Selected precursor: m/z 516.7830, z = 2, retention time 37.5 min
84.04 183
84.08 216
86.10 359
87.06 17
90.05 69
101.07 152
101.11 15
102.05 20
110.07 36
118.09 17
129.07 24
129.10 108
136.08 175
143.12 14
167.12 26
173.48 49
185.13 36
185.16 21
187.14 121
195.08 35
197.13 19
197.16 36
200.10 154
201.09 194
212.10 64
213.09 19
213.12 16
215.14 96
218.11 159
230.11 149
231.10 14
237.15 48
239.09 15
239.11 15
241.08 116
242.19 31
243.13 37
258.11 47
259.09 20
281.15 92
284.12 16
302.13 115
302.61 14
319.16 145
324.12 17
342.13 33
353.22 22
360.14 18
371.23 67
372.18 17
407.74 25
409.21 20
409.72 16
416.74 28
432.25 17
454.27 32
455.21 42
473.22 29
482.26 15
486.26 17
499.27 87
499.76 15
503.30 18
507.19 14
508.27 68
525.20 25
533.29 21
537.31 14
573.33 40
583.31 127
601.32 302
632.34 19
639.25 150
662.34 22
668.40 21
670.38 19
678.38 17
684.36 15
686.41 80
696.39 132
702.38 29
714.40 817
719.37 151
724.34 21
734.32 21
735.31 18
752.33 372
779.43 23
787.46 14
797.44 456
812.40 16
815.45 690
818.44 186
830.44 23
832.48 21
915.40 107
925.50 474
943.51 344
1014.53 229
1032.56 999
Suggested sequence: KLEETITQA, probability 99%
Calculated monoisotopic mass: 1031.5499 Da
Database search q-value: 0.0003
From protein: Voltage-dependent calcium channel subunit alpha-2/delta-1 (CACNA2D1, P54289)
Organism: Homo sapiens
Residues whose order the peaks leave open: K1-L2
Interpreted peaks:
m/z 84.04: Imm-E-H2O
m/z 84.08: Imm-K-NH3
m/z 86.10: Imm-L/I
m/z 90.05: y1
m/z 101.07: Imm-Q
m/z 101.11: a1
m/z 102.05: Imm-E
m/z 200.10: y2-H2O
m/z 201.09: y2-NH3
m/z 212.10: int. TQ-H2O
m/z 213.09: int. ET-H2O
m/z 218.11: y2
m/z 230.11: int. TQ
m/z 231.10: int. ET
m/z 241.08: int. EE-H2O
m/z 242.19: b2
m/z 243.13: int. LE
m/z 259.09: int. EE
m/z 302.13: y3-NH3
m/z 319.16: y3
m/z 342.13: int. EET-H2O
m/z 353.22: b3-H2O
m/z 360.14: int. EET
m/z 371.23: b3
m/z 372.18: int. LEE
m/z 432.25: y4
m/z 473.22: int. LEET
m/z 482.26: b4-H2O
m/z 508.27: prec-NH3²⁺
m/z 533.29: y5
m/z 583.31: b5-H2O
m/z 601.32: b5
m/z 662.34: y6
m/z 686.41: a6
m/z 696.39: b6-H2O
m/z 714.40: b6
m/z 787.46: a7
m/z 797.44: b7-H2O
m/z 815.45: b7
m/z 925.50: b8-H2O
m/z 943.51: b8
m/z 1032.56: prec
Probably co-isolated: TLVSEQTRV (2+, m/z 516.79): y1 118.09, b2 215.14, y4 503.30, y5 632.34, y6 719.37, y7 818.44

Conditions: Species: Homo sapiens. Sample details: run type: fraction series; strain: SK-N-MC expressing HLA-A*02:01; material: cells; health: Ewing sarcoma; treatment: untreated; extract: HLA class I peptides (bb7.2 immunoprecipitation); fraction: 3. Digestion protocol: none (no protease). Mass spectrometer used: Orbitrap Fusion.